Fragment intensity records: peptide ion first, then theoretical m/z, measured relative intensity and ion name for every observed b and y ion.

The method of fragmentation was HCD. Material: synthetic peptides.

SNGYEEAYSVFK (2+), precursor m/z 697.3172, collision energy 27
147.1128 , 100 (y1)
202.0822 , 475 (b2)
259.1037 , 373 (b3)
294.1812 , 284 (y2)
393.2496 , 81 (y3)
422.1670 , 93 (b4)
480.2816 , 291 (y4)
486.7373 , 11 (y8++)
551.2096 , 40 (b5)
568.2689 , 45 (y9++)
596.7797 , 12 (y10++)
643.3450 , 276 (y5)
653.8011 , 20 (y11++)
680.2522 , 17 (b6)
714.3821 , 415 (y6)
751.2893 , 18 (b7)
843.4247 , 635 (y7)
914.3527 , 15 (b8)
972.4673 , 999 (y8)
1001.3847 , 7 (b9)
1100.4531 , 4 (b10)
1135.5306 , 246 (y9)
1192.5521 , 653 (y10)
1247.5215 , 7 (b11)

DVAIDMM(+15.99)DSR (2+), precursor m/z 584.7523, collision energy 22
175.1190 , 141 (y1)
215.1026 , 542 (b2)
262.1510 , 105 (y2)
286.1397 , 650 (b3)
328.1306 , 60 (y5++)
385.6440 , 85 (y6++)
399.2238 , 178 (b4)
442.1860 , 70 (y7++)
477.7046 , 954 (y8++)
655.2538 , 75 (y5)
770.2808 , 999 (y6)
883.3648 , 470 (y7)
954.4019 , 577 (y8)

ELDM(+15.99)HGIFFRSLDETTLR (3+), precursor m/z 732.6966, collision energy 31
175.1190 , 148 (y1)
243.1339 , 34 (b2)
358.1609 , 68 (b3)
490.2984 , 25 (y4)
619.3304 , 265 (y10++)
619.3409 , 265 (y5)
642.2552 , 20 (b5)
692.8646 , 298 (y11++)
734.3679 , 38 (y6)
749.4066 , 100 (y12++)
777.9174 , 999 (y13++)
789.3745 , 30 (b13++)
846.4468 , 497 (y14++)
919.9645 , 65 (y15++)
934.4840 , 38 (y8)
977.4780 , 167 (y16++)

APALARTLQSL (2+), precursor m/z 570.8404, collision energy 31
132.1019 , 159 (y1)
169.0972 , 567 (b2)
219.1339 , 412 (y2)
240.1343 , 344 (b3)
347.1925 , 62 (y3)
353.2183 , 110 (b4)
397.7478 , 37 (b8++)
424.2554 , 35 (b5)
461.7771 , 112 (b9++)
505.2931 , 74 (b10++)
535.3218 , 558 (y10++)
580.3566 , 47 (b6)
681.4042 , 69 (b7)
717.4254 , 169 (y6)
788.4625 , 650 (y7)
794.4883 , 250 (b8)
901.5466 , 570 (y8)
922.5469 , 467 (b9)
972.5837 , 999 (y9)
1009.5789 , 93 (b10)
1069.6365 , 99 (y10)

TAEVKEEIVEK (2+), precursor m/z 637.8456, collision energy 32
147.1128 , 492 (y1)
173.0921 , 958 (b2)
276.1554 , 480 (y2)
302.1347 , 999 (b3)
375.2238 , 269 (y3)
394.1953 , 21 (b7++)
401.2031 , 182 (b4)
437.7477 , 123 (y7++)
450.7373 , 22 (b8++)
487.2819 , 198 (y8++)
488.3079 , 160 (y4)
500.2715 , 124 (b9++)
529.2980 , 47 (b5)
551.8032 , 272 (y9++)
587.3217 , 363 (y10++)
617.3505 , 185 (y5)
658.3406 , 130 (b6)
746.3931 , 571 (y6)
787.3832 , 278 (b7)
874.4880 , 830 (y7)
900.4673 , 327 (b8)
973.5565 , 494 (y8)
999.5357 , 174 (b9)
1102.5990 , 325 (y9)
1128.5782 , 86 (b10)
1173.6361 , 35 (y10)

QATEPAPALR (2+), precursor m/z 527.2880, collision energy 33
175.1190 , 73 (y1)
200.1030 , 117 (b2)
264.1686 , 7 (y5++)
288.2030 , 11 (y2)
301.1506 , 36 (b3)
312.6950 , 142 (y6++)
359.2401 , 9 (y3)
430.1932 , 15 (b4)
456.2929 , 206 (y4)
463.2587 , 2 (y9++)
624.3828 , 999 (y6)
753.4254 , 92 (y7)
854.4730 , 273 (y8)
925.5101 , 44 (y9)

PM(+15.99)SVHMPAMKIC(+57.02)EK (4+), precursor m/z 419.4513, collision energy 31
147.1128 , 627 (y1)
245.0954 , 136 (b2)
275.1387 , 30 (y4++)
276.1554 , 122 (y2)
284.6310 , 857 (b5++)
326.1700 , 171 (y8+++)
332.1275 , 204 (b3)
339.1862 , 36 (y5++)
350.1513 , 139 (b6++)
398.6777 , 76 (b7++)
404.7064 , 94 (y6++)
415.5365 , 113 (y10+++)
431.1959 , 533 (b4)
434.1962 , 199 (b8++)
436.1860 , 759 (y3)
440.2250 , 191 (y7++)
467.2166 , 210 (b12+++)
488.7513 , 999 (y8++)
549.2701 , 587 (y4)
554.2716 , 132 (y9++)
568.2548 , 722 (b5)
622.8010 , 40 (y10++)
677.3651 , 397 (y5)
699.2953 , 143 (b6)
808.4056 , 464 (y6)
879.4427 , 406 (y7)
976.4954 , 154 (y8)

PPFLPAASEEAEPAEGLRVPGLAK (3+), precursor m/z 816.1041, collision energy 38
147.1128 , 546 (y1)
195.1128 , 149 (b2)
218.1499 , 355 (y2)
331.2340 , 57 (y3)
342.1812 , 678 (b3)
455.2653 , 845 (b4)
455.7953 , 50 (y9++)
485.3082 , 428 (y5)
584.3766 , 42 (y6)
604.3615 , 411 (y12++)
623.3552 , 151 (b6)
694.3923 , 368 (b7)
781.4243 , 181 (b8)
910.4669 , 177 (b9)
910.5833 , 180 (y9)
912.4785 , 56 (y18++)
996.5234 , 128 (y20++)
1039.5095 , 132 (b10)
1039.6259 , 108 (y10)
1110.6630 , 169 (y11)
1207.7157 , 999 (y12)
1239.5892 , 185 (b12)
1336.7583 , 93 (y13)
1407.7954 , 71 (y14)

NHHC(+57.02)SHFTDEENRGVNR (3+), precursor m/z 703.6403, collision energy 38
175.1190 , 301 (y1)
252.1091 , 928 (b2)
358.2015 , 240 (y6++)
422.7228 , 63 (y7++)
445.2518 , 64 (y4)
487.2441 , 406 (y8++)
668.8157 , 206 (y11++)
715.3958 , 83 (y6)
737.3451 , 270 (y12++)
780.8611 , 485 (y13++)
860.8765 , 999 (y14++)
929.4059 , 646 (y15++)

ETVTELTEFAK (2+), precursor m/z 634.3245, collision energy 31
147.1128 , 816 (y1)
218.1499 , 197 (y2)
231.0975 , 789 (b2)
330.1660 , 177 (b3)
365.2183 , 398 (y3)
494.2609 , 280 (y4)
519.2793 , 65 (y9++)
569.8032 , 75 (y10++)
595.3086 , 654 (y5)
673.3403 , 168 (b6)
708.3926 , 769 (y6)
774.3880 , 205 (b7)
837.4352 , 683 (y7)
938.4829 , 999 (y8)
1037.5514 , 351 (y9)

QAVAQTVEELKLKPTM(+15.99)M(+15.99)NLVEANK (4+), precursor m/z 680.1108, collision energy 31
147.1128 , 339 (y1)
200.1030 , 999 (b2)
261.1557 , 261 (y2)
299.1714 , 454 (b3)
332.1928 , 430 (y3)
370.2085 , 136 (b4)
461.2354 , 331 (y4)
498.2671 , 69 (b5)
541.2545 , 57 (y9++)
560.3038 , 414 (y5)
599.3148 , 108 (b6)
631.0057 , 87 (y16+++)
640.3047 , 493 (y11++)
673.3879 , 124 (y6)
674.0200 , 256 (y17+++)
698.3832 , 81 (b7)
704.3522 , 219 (y12++)
707.0428 , 156 (y18+++)
720.0464 , 225 (b19+++)
740.7253 , 913 (y19+++)
760.8942 , 254 (y13++)
783.4115 , 519 (y20+++)
787.4308 , 144 (y7)
796.0834 , 212 (b21+++)
807.0906 , 784 (y21+++)
824.9417 , 357 (y14++)
840.1133 , 363 (y22+++)
881.4837 , 292 (y15++)
946.0050 , 225 (y16++)
1010.5263 , 594 (y17++)
1060.0605 , 152 (y18++)
1279.6021 , 173 (y11)

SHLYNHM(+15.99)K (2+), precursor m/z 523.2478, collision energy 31
147.1128 , 162 (y1)
225.0982 , 999 (b2)
294.1482 , 127 (y2)
338.1823 , 328 (b3)
376.6774 , 159 (b6++)
431.2071 , 57 (y3)
450.1951 , 100 (b7++)
479.7318 , 161 (y7++)
501.2456 , 40 (b4)
545.2501 , 58 (y4)
615.2885 , 44 (b5)
708.3134 , 251 (y5)
752.3475 , 97 (b6)
821.3975 , 420 (y6)
899.3829 , 23 (b7)